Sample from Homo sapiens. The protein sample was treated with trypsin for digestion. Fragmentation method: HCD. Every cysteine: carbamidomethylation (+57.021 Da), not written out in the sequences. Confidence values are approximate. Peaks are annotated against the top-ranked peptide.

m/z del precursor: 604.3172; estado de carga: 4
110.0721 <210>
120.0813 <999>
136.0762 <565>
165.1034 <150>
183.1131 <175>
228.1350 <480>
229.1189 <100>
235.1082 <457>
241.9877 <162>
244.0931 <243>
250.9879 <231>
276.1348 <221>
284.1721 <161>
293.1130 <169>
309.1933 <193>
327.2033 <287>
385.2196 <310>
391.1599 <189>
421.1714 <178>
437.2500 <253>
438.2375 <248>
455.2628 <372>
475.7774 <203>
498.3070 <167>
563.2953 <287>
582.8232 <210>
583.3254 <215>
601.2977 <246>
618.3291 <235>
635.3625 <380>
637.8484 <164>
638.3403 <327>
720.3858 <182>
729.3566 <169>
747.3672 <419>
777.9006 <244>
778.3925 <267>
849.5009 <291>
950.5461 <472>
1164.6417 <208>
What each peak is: 110.0721: H immonium, 120.0813: F immonium, 136.0762: Y immonium, 228.1350: b2, 229.1189: int. ID, 244.0931: int. QD, 276.1348: int. FQ, 284.1721: y2, 293.1130: int. YE, 309.1933: b3-H2O, 327.2033: b3, 385.2196: y3, 391.1599: int. DFQ, 421.1714: int. QYE, 437.2500: b4-H2O, 438.2375: b4-NH3, 455.2628: b4, 475.7774: y8 2+, 498.3070: y4, 582.8232: y10 2+, 583.3254: y10 2+ isotope, 601.2977: b5-NH3, 618.3291: b5, 635.3625: y5, 637.8484: y11-H2O 2+, 638.3403: y11-NH3 2+, 720.3858: y12 2+, 729.3566: b6-H2O, 747.3672: b6, 777.9006: y13 2+, 849.5009: y7, 950.5461: y8, 1164.6417: y10
Sequence: QVVQYEIDFQDVTTLHITHK (0.99)
Molecular formula: C109H168N28O34
Mass error: +4.9 ppm
Cleavages seen: 14 of 19
Protein match: Protein FAM187B (FAM187B, Q17R55)
Residues whose order the peaks leave open: Q1-V2, F9-Q10, D11-V12, T14-L15, H19-K20